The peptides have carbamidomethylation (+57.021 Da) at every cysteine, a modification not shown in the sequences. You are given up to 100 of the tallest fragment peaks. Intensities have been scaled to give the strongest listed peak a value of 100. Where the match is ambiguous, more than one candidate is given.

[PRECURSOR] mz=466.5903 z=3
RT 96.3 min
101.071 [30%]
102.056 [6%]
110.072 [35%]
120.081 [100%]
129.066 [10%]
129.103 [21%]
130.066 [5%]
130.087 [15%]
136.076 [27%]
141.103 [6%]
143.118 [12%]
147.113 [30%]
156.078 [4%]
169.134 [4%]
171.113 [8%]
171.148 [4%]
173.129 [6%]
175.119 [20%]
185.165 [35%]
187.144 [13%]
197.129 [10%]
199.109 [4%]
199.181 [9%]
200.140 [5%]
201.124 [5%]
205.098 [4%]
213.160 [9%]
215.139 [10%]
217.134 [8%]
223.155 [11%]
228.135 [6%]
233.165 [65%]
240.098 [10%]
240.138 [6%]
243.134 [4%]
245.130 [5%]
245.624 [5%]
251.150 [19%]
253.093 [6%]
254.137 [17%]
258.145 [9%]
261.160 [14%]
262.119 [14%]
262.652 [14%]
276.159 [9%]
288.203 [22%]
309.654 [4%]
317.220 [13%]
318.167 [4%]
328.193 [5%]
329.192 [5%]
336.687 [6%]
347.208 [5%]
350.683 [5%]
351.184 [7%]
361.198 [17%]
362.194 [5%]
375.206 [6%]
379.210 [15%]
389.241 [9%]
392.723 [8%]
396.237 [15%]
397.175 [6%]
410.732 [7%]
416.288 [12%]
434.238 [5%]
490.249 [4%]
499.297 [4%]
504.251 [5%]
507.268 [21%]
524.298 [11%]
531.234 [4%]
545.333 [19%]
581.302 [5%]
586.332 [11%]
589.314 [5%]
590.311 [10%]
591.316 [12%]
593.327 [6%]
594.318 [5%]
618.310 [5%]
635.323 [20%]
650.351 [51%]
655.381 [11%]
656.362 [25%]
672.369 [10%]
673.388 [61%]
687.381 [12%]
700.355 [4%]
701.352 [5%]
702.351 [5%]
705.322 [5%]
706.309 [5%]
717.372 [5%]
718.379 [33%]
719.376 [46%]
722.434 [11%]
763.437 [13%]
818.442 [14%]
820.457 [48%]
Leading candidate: HIQQQLGGFLEK 0.99
Mods: none | Elemental formula: C63H100N18O18 | Calculated mass: 1396.7463 Da | Share of listed intensity explained: 37% | Bonds covered: 9 of 11 | From protein: KAT8 regulatory NSL complex subunit 1 (KANSL1, A0A3Q2UI25) | Location: 325-336 | Organism: Gallus gallus | Observed mass: 1396.749 Da | Order taken from the database: H1-I2, G8-F9
Interpreted peaks:
147.113,y1+
276.159,y2+
389.241,y3+
593.327,y5+
650.351,y6+
763.437,y7+
251.150,b2+
379.210,b3+
507.268,b4+
254.137,b4++
635.323,b5+
318.167,b5++
129.103,y1-H2O+
130.087,y1-NH3+
258.145,y2-H2O+
130.066,y2-NH3++
361.198,b3-H2O+
245.130,b4-H2O++
245.624,b4-NH3++
309.654,b5-NH3++
223.155,a2+
228.135,int LGG
262.119,int GGF
375.206,int LGGF
101.071,imm Q
102.056,imm E
110.072,imm H
120.081,imm F

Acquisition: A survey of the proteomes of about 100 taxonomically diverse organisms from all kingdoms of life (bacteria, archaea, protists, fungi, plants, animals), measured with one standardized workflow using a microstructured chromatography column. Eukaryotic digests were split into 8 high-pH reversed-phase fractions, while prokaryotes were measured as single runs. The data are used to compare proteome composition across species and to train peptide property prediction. The sample: organism: Gallus gallus; fraction: high-pH fraction 7. Protease: trypsin. Acquisition: HCD on Q Exactive.